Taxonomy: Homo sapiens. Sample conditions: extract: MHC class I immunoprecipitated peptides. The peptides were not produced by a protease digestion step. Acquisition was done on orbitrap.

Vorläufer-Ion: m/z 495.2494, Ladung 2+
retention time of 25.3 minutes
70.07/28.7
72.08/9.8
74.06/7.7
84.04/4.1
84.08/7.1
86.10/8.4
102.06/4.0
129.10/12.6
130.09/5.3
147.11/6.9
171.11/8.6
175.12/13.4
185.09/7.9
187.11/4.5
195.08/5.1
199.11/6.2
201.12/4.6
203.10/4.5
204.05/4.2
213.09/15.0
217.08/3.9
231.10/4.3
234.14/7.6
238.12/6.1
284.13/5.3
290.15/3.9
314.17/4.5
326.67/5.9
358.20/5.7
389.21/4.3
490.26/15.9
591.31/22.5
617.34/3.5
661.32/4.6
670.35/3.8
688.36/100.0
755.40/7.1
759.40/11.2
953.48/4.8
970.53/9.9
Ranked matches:
#1 ETAPTTVDR (0.99)
PTMs: none | Elemental formula: C40H68N12O17 | Calculated monoisotopic mass: 988.4825 Da | Precursor error: +1.7 ppm | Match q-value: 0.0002 | Precursor neutral mass: 988.484 Da | Residues the ladder does not order: E1-T2
Annotation: 688.36 y6; 70.07 immonium P; 591.31 y5; 490.26 y4; 213.09 b2-H2O; 175.12 y1; 759.40 y7; 72.08 immonium V; 171.11 int(PT-CO); 74.06 immonium T; 199.11 int(PT); 284.13 b3-H2O; 201.12 int(TV); 203.10 a2; 389.21 y3; 231.10 b2; 84.04 immonium E-H2O; 102.06 a1; 290.15 y2; 670.35 y6-H2O